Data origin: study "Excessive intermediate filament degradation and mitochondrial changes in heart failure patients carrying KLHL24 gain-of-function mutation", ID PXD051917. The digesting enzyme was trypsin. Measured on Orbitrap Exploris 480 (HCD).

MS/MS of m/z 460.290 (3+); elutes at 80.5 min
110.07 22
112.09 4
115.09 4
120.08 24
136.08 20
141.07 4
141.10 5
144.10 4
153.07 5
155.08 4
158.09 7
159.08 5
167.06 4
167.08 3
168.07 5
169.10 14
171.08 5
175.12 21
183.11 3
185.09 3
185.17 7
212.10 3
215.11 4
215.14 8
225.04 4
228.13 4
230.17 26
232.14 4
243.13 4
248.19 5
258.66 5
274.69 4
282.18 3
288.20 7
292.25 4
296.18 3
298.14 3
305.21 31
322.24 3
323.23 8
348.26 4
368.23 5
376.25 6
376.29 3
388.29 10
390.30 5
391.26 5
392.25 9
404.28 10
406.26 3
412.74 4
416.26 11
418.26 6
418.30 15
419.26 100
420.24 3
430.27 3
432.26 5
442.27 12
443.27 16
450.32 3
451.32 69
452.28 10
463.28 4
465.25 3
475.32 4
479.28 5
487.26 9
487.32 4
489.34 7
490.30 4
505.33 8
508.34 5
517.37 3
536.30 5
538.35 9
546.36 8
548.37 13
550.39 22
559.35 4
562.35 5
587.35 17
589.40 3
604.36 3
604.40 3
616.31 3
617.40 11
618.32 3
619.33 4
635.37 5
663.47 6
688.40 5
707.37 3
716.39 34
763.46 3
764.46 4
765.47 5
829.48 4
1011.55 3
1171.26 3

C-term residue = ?
K, that is, lysine.

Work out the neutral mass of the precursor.
(m/z − 1.00728) × 3 = 1377.848 Da.

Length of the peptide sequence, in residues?
It has 7 residues.

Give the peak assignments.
[(451.32, "y1+ +K[TMTpro]"), (550.39, "y2+ +V"), (663.47, "y3+ +I"), (419.26, "b1+ +[TMTpro]-N"), (587.35, "b3+ +PA"), (716.39, "b4+ +E"), (829.48, "b5+ +I"), (391.26, "a1+"), (559.35, "a3+"), (688.40, "a4+"), (298.14, "internal PAE"), (305.21, "intact tag")]

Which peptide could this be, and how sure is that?
[TMTpro]-NPAEIVK[TMTpro] (highly likely)